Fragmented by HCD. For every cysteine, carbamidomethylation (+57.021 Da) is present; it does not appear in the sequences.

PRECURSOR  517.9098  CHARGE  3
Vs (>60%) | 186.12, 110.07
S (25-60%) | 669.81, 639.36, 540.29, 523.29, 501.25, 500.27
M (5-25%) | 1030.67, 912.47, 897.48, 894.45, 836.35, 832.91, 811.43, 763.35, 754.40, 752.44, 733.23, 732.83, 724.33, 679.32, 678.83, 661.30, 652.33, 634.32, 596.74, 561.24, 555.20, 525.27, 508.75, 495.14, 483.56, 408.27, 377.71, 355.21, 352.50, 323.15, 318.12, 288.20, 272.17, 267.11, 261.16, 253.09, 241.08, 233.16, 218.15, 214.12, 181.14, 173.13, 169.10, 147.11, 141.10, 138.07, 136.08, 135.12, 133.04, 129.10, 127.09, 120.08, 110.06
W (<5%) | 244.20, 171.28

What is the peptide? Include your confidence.
NVCEHCLVANHAK - 0.99

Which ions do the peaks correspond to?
{"147.11": "y1", "218.15": "y2", "355.21": "y3", "540.29": "y5", "639.36": "y6", "752.44": "y7", "912.47": "y8", "525.27": "y9²⁺", "669.81": "y11²⁺", "214.12": "b2", "129.10": "y1-H2O", "661.30": "y11-NH3²⁺", "186.12": "a2", "267.11": "internal EH", "323.15": "internal ANH", "110.07": "imm H", "133.04": "imm C(cam)"}

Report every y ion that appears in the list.
y1, y2, y3, y5, y6, y7, y8, y9 and y11.

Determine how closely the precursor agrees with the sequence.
-0.4 ppm, based on a calculated m/z of 517.9100.